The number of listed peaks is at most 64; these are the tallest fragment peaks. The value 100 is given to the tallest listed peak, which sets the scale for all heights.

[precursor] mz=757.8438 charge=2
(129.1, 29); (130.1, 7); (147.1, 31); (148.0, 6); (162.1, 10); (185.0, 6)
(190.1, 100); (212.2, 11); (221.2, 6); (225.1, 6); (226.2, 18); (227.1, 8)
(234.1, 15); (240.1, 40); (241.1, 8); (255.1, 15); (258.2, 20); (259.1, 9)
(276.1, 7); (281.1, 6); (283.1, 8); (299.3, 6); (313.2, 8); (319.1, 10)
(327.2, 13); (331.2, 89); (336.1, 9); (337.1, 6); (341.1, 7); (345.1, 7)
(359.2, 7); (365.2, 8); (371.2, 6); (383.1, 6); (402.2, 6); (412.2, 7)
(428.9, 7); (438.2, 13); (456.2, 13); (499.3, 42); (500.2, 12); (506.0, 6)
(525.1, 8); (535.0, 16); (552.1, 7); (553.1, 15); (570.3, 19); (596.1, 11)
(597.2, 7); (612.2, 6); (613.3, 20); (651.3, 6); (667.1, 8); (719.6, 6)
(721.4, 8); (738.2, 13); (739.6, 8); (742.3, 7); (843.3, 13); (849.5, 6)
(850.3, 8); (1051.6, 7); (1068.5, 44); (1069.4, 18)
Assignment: (ac)-M(ox)EQPQTENPAPSK (0.99)
Bonds covered: 11 of 12
Organism: Mus musculus
Order taken from the database: P4-Q5
Peak annotations: 129.1 [y1-H2O], 147.1 [y1], 162.1 [a1], 190.1 [b1], 234.1 [y2], 313.2 [y3-H2O], 319.1 [b2], 331.2 [y3], 402.2 [y4], 499.3 [y5], 500.2 [y5 isotope], 535.0 [y10++], 613.3 [y6], 742.3 [y7], 843.3 [y8], 1051.6 [y10-NH3], 1068.5 [y10], 1069.4 [y10 isotope]

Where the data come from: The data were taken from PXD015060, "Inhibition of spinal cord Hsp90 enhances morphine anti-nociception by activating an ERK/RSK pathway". The biological source of the sample is Mus musculus. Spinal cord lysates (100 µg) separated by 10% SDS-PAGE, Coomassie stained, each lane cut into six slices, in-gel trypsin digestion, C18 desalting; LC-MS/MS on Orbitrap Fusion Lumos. Sample conditions: material: spinal cord lysate; extract: SDS-PAGE gel slice, in-gel trypsin digest. MS used: Orbitrap Fusion Lumos. Fragment masses are of low resolution, good to about 0.5 m/z.